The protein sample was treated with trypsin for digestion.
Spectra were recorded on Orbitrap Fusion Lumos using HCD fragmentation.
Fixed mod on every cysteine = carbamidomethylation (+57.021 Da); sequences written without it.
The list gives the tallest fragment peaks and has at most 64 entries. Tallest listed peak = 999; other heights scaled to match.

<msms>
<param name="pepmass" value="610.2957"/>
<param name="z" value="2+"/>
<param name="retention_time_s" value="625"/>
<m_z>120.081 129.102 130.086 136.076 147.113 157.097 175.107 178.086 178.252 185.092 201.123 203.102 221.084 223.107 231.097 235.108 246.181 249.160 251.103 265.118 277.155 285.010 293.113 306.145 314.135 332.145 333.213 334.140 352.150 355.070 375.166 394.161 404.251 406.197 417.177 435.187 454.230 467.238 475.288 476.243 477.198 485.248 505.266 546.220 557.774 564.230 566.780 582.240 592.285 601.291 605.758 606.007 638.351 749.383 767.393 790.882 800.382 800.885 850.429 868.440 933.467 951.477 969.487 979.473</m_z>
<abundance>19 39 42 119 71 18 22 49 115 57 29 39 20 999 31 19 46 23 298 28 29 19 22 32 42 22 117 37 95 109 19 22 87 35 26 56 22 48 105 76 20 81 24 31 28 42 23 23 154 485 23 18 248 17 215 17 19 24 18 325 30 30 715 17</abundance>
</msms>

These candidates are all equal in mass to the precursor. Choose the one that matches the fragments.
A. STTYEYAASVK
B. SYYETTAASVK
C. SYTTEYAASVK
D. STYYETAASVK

Answer: C

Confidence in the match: 0.99
Peak identities: 129.102 is y(1)-H2O, 130.086 is y(1)-NH3, 136.076 is imm(Y), 147.113 is y(1), 175.107 is int. TT-CO, 185.092 is int. TT-H2O, 203.102 is int. TT, 223.107 is a(2), 231.097 is int. TE, 235.108 is int. YA, 246.181 is y(2), 251.103 is b(2), 265.118 is int. YT, 293.113 is int. EY, 306.145 is int. YAA, 314.135 is int. TTE-H2O, 332.145 is int. TTE, 333.213 is y(3), 334.140 is b(3)-H2O, 352.150 is b(3), 394.161 is int. TEY, 404.251 is y(4), 435.187 is b(4)-H2O, 475.288 is y(5), 476.243 is y(9)-H2O(2+), 485.248 is y(9)(2+), 557.774 is y(10)-H2O(2+), 564.230 is b(5)-H2O, 566.780 is y(10)(2+), 582.240 is b(5), 601.291 is precursor-H2O(2+), 638.351 is y(6), 749.383 is y(7)-H2O, 767.393 is y(7), 850.429 is y(8)-H2O, 868.440 is y(8), 951.477 is y(9)-H2O, 969.487 is y(9)